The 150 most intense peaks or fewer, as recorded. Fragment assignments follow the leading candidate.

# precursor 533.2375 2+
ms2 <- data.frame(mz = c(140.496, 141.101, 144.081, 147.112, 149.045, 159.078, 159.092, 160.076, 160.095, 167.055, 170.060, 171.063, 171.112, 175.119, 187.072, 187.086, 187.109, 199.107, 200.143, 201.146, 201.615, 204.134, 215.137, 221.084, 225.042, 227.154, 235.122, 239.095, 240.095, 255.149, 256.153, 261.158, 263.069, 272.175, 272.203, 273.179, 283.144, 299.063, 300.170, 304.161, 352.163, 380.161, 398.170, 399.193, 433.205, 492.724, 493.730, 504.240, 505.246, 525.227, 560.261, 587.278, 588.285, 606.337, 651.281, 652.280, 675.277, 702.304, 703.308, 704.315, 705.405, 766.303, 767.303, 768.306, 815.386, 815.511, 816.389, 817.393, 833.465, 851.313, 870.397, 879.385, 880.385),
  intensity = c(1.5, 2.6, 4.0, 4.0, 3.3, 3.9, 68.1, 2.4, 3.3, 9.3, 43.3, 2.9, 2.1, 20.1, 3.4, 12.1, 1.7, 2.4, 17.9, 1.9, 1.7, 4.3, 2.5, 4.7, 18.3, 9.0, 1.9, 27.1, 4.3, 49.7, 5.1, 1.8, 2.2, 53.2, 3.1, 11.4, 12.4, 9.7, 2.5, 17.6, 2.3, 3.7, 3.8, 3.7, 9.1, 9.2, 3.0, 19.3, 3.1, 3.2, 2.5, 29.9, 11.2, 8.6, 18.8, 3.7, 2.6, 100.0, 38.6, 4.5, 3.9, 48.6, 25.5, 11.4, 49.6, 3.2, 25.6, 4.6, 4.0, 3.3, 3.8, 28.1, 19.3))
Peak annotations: 702.304: y(6)-CH4SO+, 159.092: imm. W, 272.175: a(2)+, 815.386: y(7)-CH4SO+, 766.303: y(6)+, 703.308: y(6)-CH4SO+ iso1, 587.278: y(5)-CH4SO+, 879.385: y(7)+, 816.389: y(7)-CH4SO+ iso1, 767.303: y(6)+ iso1, 175.119: y(1)+, 504.240: y(4)+, 880.385: y(7)+ iso1, 651.281: y(5)+, 304.161: y(2)+, 273.179: a(2)+ iso1, 768.306: y(6)+ iso2, 588.285: y(5)-CH4SO+ iso1, 433.205: y(3)+, 817.393: y(7)-CH4SO+ iso2, 704.315: y(6)-CH4SO+ iso2, 652.280: y(5)+ iso1, 160.095: imm. W iso1, 505.246: y(4)+ iso1, 300.170: b(2)+
ID: WLDM[Oxidation]AEER
Match probability: 0.99
PTMs: oxidation on M4
Precursor mass error: +0.7 ppm
Precursor neutral mass: 1064.460 Da

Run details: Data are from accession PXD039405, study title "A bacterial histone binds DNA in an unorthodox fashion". The sample: organism: Bdellovibrio bacteriovorus; material: cells; extract: whole cell extract; method: Q Exactive, HCD, 120 min gradient. The protease used was trypsin. MS/MS fragmentation: HCD.